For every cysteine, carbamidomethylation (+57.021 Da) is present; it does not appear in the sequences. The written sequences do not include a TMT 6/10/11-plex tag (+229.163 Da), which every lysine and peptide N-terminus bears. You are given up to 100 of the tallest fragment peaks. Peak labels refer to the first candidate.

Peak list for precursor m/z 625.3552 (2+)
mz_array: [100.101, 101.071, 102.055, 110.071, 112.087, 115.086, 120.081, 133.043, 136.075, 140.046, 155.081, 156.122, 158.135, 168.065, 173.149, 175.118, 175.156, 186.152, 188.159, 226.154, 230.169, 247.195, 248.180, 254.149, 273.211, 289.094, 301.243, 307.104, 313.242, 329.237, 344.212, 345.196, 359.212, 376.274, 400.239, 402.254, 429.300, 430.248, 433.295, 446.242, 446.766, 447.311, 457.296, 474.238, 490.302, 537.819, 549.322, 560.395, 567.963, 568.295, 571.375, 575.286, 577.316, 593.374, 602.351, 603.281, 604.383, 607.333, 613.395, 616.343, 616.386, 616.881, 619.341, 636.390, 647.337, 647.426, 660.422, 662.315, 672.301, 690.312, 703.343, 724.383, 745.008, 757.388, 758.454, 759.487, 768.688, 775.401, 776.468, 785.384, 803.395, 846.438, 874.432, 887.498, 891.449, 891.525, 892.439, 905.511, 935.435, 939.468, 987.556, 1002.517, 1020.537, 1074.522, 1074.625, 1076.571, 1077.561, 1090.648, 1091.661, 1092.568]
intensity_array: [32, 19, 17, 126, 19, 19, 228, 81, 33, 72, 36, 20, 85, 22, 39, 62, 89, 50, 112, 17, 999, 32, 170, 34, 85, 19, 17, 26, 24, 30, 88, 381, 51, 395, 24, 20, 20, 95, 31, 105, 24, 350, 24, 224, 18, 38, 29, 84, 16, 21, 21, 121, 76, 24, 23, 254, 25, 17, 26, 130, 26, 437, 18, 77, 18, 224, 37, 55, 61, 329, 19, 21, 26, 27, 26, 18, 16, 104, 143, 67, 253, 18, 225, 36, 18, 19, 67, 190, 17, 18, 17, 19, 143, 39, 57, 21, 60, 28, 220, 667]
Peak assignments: 376.27 y1 | 447.31 y2 | 560.40 y3 | 647.43 y4 | 776.47 y5 | 905.51 y6 | 345.20 b1 | 474.24 b2 | 603.28 b3 | 690.31 b4 | 803.40 b5 | 874.43 b6 | 429.30 y2-H2O | 758.45 y5-H2O | 887.50 y6-H2O | 672.30 b4-H2O | 785.38 b5-H2O | 446.24 a2 | 575.29 a3 | 662.32 a4 | 775.40 a5 | 846.44 a6 | 616.34 parent-H2O++ | 102.06 imm. E | 230.17 tag ion
Possible sequences:
1. DEESIAK, 99%
Elemental formula: C48[13C]8H94N10[15N]2O19; Calculated monoisotopic mass: 1248.6967 Da; Intensity explained: 52%; Bond coverage: 6 of 6; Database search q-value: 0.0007; Protein match: NADH dehydrogenase [ubiquinone] 1 alpha subcomplex subunit 9, mitochondrial (NEMVEDRAFT_v1g246453, A7SNV3); Position in protein: 104-110; Species: Nematostella vectensis; Observed mass: 1248.696 Da; Order taken from the database: none

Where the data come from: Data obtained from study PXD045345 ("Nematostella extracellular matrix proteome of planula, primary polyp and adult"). The sample derives from Nematostella vectensis. Sample conditions: material: decellularized mesoglea (extracellular matrix). The digesting enzyme was trypsin. Spectra were acquired on Q Exactive.